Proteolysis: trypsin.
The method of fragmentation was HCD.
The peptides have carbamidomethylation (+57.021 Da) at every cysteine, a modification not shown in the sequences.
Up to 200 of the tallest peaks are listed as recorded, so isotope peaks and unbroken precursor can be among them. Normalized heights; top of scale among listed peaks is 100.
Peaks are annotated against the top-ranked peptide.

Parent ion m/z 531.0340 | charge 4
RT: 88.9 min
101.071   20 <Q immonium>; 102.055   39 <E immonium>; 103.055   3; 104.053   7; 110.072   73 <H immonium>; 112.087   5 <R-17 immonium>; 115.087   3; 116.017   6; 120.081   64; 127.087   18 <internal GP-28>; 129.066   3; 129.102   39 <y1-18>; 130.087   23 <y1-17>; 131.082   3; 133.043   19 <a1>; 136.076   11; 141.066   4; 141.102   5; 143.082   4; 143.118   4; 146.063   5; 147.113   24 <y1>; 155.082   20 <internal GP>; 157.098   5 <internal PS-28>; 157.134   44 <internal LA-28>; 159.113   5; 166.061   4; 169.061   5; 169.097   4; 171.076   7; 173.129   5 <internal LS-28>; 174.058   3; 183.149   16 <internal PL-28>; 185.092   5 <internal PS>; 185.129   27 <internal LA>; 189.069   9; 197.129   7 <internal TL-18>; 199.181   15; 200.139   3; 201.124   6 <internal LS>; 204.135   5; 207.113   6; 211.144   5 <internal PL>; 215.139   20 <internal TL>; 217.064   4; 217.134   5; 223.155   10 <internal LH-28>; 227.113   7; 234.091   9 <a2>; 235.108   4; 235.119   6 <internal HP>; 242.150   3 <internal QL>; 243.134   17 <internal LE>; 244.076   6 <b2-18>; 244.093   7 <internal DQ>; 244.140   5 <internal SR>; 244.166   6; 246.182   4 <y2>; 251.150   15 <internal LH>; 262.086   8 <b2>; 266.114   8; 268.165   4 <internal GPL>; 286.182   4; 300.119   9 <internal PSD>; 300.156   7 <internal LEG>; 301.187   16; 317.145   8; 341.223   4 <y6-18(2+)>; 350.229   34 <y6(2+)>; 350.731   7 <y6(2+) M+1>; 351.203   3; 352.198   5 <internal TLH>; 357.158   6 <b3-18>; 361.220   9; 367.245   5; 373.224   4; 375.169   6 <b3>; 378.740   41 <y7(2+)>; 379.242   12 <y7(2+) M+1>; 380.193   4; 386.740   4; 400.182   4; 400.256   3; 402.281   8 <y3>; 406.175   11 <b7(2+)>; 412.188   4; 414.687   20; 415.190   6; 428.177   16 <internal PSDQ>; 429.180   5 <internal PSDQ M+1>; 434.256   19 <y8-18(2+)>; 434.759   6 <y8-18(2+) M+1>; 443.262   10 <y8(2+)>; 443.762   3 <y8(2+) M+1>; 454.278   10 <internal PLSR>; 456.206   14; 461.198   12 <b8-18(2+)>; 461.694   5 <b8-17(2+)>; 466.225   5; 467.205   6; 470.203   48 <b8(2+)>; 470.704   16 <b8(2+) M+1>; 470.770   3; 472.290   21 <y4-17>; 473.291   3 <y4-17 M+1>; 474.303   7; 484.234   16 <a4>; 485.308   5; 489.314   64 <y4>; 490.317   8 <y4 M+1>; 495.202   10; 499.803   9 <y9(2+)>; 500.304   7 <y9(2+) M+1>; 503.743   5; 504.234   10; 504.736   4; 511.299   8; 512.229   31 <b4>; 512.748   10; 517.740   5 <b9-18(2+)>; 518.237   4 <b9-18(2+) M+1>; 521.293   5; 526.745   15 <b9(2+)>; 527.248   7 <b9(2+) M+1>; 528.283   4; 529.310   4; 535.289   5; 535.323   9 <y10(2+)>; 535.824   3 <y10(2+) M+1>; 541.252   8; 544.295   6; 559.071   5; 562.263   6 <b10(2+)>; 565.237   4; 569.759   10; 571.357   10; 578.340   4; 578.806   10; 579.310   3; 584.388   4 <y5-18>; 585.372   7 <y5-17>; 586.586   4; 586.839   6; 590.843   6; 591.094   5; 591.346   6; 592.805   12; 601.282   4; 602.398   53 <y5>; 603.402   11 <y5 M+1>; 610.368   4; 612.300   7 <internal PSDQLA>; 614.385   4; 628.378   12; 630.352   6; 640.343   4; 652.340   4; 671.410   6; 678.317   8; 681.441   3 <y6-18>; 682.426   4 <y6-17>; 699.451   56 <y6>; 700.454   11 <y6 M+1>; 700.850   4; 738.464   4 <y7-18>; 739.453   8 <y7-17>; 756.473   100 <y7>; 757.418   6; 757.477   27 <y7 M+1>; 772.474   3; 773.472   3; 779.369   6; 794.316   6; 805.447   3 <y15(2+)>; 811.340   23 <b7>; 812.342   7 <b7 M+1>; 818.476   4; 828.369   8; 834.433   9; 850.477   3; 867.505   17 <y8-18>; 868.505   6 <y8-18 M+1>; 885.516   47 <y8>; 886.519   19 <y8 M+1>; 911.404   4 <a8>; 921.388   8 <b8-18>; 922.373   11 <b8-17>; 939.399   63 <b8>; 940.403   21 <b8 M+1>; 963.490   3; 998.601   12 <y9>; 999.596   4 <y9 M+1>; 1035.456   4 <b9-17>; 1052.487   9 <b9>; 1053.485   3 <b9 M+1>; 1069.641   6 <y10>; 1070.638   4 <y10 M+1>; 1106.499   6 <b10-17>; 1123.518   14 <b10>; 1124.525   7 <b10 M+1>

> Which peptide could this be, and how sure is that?
1. CTLHPSDQLALEGPLSRVK (99%)

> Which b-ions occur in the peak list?
b2, b3, b4, b7, b8, b9 and b10.